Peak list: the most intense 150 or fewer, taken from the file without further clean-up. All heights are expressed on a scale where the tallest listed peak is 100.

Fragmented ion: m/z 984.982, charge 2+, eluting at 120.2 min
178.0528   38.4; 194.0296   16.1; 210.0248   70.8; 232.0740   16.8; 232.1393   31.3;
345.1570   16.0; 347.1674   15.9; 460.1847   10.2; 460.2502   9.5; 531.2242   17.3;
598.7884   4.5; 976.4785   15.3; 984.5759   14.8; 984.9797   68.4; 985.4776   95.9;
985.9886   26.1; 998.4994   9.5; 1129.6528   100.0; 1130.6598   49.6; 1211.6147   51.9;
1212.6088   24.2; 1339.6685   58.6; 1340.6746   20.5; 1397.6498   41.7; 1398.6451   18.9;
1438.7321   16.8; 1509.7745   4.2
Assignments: b2 at 232.0740; y2 at 232.1393; b3 at 345.1570; y3 at 347.1674; b4 at 460.1847; y4 at 460.2502; b5 at 531.2242; prec-NH3++ at 976.4785; prec++ at 984.9797; prec++ isotope at 985.4776; y9 at 998.4994; y12 at 1211.6147; y12 isotope at 1212.6088; y13 at 1339.6685; y13 isotope at 1340.6746; y14 at 1438.7321; y15 at 1509.7745
Hits:
#1 C(+57.02)ALDAVQGGVNSSHIIDGR, probability 0.99
Matched intensity: 56%
Protein: Acetylglutamate kinase (argB, P59300)
Position in protein: 258-276
Protein's organism: Pseudomonas putida
Stretches of unproven order: C1-A2, G8-V10, N11-I15, G18-R19

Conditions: The biological material was derived from Pseudomonas putida KT2440. Experimental condition: strain: PaW85 (KT2440 isogenic); material: whole cells; genotype: rluA deletion; medium: M9 glucose + casamino acids; time: mid-log phase. For digestion, trypsin was used. Instrument used: LTQ Orbitrap XL.